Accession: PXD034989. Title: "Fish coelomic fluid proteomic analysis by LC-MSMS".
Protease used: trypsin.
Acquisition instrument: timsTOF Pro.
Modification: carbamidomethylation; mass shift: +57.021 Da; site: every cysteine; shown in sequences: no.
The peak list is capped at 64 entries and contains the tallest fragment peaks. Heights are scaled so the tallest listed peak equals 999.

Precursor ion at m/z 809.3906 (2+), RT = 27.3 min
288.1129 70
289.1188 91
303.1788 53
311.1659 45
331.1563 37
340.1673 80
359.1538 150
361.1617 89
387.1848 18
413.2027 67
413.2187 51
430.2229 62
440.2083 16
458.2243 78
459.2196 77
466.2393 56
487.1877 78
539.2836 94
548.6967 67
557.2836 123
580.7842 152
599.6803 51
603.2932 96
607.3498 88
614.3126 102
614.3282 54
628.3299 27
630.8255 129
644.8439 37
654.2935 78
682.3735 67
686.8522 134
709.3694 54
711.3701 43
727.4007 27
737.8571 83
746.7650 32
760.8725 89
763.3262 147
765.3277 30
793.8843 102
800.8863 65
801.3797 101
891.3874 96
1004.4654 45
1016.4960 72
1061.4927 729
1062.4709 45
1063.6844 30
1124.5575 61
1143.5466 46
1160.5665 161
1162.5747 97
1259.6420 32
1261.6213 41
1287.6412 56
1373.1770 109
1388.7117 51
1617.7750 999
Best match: TEGAVVGIQCHYQR (low); else TEGAVVGLQCHYQR (low)
The I/L forms fit the peaks equally well.
Peak annotations under the best match: 303.1788 (y2), 359.1538 (b4), 440.2083 (b5-H2O), 458.2243 (b5), 466.2393 (y3), 539.2836 (b6-H2O), 557.2836 (b6), 580.7842 (y9²⁺), 603.2932 (y4), 614.3126 (b7), 727.4007 (b8), 763.3262 (y5), 800.8863 (precursor-NH3²⁺), 891.3874 (y6), 1004.4654 (y7), 1061.4927 (y8), 1143.5466 (y9-NH3), 1160.5665 (y9), 1259.6420 (y10), 1617.7750 (precursor)